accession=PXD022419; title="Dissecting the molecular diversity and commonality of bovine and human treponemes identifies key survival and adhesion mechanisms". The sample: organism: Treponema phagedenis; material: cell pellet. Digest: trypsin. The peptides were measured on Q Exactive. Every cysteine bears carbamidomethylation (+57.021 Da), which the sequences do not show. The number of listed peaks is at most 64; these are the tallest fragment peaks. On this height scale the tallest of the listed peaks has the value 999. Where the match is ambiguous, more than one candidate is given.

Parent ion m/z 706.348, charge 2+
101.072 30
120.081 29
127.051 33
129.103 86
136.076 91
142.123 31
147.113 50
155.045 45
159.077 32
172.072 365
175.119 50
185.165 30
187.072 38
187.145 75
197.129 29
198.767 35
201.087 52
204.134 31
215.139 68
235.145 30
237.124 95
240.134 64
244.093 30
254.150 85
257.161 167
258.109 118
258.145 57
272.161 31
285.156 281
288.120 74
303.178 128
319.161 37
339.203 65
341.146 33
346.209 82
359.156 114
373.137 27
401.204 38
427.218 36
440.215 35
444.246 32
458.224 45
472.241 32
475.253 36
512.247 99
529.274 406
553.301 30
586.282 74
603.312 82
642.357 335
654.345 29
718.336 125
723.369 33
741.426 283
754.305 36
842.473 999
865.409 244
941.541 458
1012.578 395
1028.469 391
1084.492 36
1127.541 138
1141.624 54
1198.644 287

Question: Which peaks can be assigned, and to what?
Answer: 147.113 y1+ | 346.209 y3+ | 475.253 y4+ | 603.312 y5+ | 718.336 y6+ | 865.409 y7+ | 1028.469 y8+ | 1127.541 y9+ | 172.072 b2+ | 285.156 b3+ | 129.103 y1-H2O+ | 258.145 y2-NH3+ | 458.224 y4-NH3+ | 586.282 y5-NH3+ | 155.045 b2-NH3+ | 529.274 b5-H2O+ | 257.161 a3+ | 373.137 int(DQE) | 101.072 immonium Q | 120.081 immonium F | 136.076 immonium Y

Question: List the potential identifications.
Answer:
1. GNIVYFDQEAQK (prob. 99%)
Probably co-isolated: LTGEAVTVLPEQR (2+), giving 175.119 y1+ | 215.139 b2+ | 272.161 b3+ | 303.178 y2+ | 401.204 b4+ | 472.241 b5+ | 642.357 y5+ | 741.426 y6+ | 842.473 y7+ | 941.541 y8+ | 1012.578 y9+ | 1141.624 y10+ | 1198.644 y11+